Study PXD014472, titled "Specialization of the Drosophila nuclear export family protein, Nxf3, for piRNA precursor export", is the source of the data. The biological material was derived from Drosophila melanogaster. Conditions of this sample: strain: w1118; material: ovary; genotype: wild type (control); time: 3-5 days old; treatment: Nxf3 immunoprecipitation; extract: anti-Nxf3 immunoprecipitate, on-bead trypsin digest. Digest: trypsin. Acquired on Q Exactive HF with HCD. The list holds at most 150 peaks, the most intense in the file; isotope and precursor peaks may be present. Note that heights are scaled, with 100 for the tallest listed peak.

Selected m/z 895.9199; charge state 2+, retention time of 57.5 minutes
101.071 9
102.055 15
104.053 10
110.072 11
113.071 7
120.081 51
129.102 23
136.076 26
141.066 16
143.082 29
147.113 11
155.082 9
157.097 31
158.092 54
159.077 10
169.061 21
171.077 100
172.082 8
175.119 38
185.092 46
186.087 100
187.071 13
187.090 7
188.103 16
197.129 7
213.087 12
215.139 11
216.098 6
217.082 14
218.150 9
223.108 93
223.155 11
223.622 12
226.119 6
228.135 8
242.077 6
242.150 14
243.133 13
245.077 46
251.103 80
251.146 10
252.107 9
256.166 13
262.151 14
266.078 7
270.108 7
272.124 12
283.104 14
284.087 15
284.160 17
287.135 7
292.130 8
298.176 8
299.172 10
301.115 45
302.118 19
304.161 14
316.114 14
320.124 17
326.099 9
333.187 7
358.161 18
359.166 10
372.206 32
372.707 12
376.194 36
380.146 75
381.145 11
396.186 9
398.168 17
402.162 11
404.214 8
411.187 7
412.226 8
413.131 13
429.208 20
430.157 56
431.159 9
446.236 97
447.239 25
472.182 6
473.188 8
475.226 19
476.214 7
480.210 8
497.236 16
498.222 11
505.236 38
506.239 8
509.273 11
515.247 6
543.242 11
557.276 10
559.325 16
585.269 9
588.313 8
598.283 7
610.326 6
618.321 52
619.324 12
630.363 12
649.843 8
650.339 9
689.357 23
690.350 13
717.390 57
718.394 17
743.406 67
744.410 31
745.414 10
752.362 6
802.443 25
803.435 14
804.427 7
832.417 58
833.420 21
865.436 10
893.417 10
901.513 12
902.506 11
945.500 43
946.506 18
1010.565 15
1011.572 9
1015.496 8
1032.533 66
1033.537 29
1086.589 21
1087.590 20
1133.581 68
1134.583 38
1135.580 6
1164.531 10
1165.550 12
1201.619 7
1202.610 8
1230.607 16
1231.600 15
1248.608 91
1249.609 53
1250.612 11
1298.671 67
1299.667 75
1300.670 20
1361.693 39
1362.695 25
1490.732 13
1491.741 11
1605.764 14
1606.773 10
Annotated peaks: y1 175.12; y2 262.15; y3 376.19; y4 505.24; y5 618.32; y6 717.39; y7 832.42; y8 945.50; y9 1032.53; y10 1133.58; y11 1248.61; y12 1361.69; y13 1490.73; y14 1605.76; b2 186.09; b3 301.12; b4 430.16; b5 543.24; y11-H2O 1230.61; b2-NH3 169.06; b3-H2O 283.10; b3-NH3 284.09; b4-NH3 413.13; a2 158.09; a4 402.16; a5 515.25; int(ADE) 316.11; int(DEL) 358.16; int(DELD) 473.19; imm. E 102.06; b2 M+1 187.09; b3 M+1 302.12; b4 M+1 431.16; y4 M+1 506.24; y5 M+1 619.32; y6 M+1 718.39; y7 M+1 833.42; y8 M+1 946.51; y9 M+1 1033.54; y10 M+1 1134.58; y10 M+2 1135.58; y11-H2O M+1 1231.60; y11 M+1 1249.61; y11 M+2 1250.61; y12 M+1 1362.70; y13 M+1 1491.74; y14 M+1 1606.77
ID: NADELDTSLDVLENSR 0.90
Modified residues: none | Cleavages seen: 14 of 15 | From protein: BRWD3 (BRWD3, Q9VC96)